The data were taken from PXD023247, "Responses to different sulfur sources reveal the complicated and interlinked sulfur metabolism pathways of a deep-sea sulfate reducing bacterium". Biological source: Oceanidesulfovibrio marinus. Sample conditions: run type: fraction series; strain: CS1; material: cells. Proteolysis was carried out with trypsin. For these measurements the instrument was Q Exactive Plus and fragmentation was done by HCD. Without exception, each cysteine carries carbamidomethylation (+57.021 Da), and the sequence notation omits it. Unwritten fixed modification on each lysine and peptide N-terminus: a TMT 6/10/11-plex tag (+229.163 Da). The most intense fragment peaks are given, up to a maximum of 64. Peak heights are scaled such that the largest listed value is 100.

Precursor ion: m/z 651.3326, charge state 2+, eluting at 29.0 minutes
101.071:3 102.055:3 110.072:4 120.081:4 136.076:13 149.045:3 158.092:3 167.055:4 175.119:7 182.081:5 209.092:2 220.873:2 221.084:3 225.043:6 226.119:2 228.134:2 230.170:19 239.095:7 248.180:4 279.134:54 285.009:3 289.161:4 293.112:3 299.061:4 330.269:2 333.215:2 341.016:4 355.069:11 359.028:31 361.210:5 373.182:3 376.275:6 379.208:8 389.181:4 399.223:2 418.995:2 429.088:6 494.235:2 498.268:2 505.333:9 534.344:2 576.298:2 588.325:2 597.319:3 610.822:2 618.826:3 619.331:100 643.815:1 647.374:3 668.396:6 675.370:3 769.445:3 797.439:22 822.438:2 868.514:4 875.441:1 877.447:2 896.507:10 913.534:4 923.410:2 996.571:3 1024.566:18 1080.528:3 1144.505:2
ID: MNTVFTM[Oxidation]GR
Match confidence: 0.90
Modifications: oxidation on M7; Calculated mass: 1300.6471 Da; Cleavages seen: 5 of 8; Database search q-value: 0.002; Protein match: Exopolyphosphatase (DQK91_06970, A0A6P1ZKI2)
Peak identities:
ion	m/z
immonium F	120.081
y1-NH3	158.092
y1	175.119
whole tag	230.170
a1	333.215
b1	361.210
b3	576.298
precursor-CH4SO^2+	619.331
a4	647.374
b4	675.370
b5	822.438
y8-CH4SO	877.447